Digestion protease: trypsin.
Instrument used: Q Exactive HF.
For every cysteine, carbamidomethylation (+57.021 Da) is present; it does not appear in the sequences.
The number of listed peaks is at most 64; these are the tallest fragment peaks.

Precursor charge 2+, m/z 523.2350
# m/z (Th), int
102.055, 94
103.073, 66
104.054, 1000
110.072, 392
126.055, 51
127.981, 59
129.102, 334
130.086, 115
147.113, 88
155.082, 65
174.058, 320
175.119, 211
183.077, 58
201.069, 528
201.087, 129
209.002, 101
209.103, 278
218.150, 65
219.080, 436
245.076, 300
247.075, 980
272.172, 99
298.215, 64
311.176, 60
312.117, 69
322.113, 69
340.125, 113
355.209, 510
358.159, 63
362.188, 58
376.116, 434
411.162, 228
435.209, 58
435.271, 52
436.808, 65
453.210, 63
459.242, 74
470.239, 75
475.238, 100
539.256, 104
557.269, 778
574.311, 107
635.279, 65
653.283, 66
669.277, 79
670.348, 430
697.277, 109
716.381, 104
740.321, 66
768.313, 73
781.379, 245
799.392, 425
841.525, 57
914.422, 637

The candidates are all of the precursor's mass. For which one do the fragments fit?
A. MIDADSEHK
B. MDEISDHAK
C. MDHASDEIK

B; MDEISDHAK. b and y ions matched: 2 for A, 10 for B and 4 for C.

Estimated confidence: confident
Matched peaks:
- y1, 147.113
- y2, 218.150
- y3, 355.209
- y4, 470.239
- y5, 557.269
- y6, 670.348
- y7, 799.392
- y8, 914.422
- b2, 247.075
- b3, 376.116
- y1-H2O, 129.102
- y1-NH3, 130.086
- y4-NH3, 453.210
- y5-H2O, 539.256
- y7-H2O, 781.379
- a2, 219.080
- int(HA), 209.103
- int(DE), 245.076
- int(SDH-H2O), 322.113
- int(SDH), 340.125
- int(DEI), 358.159
- int(SDHA), 411.162
- Imm-E, 102.055
- Imm-M, 104.054
- Imm-H, 110.072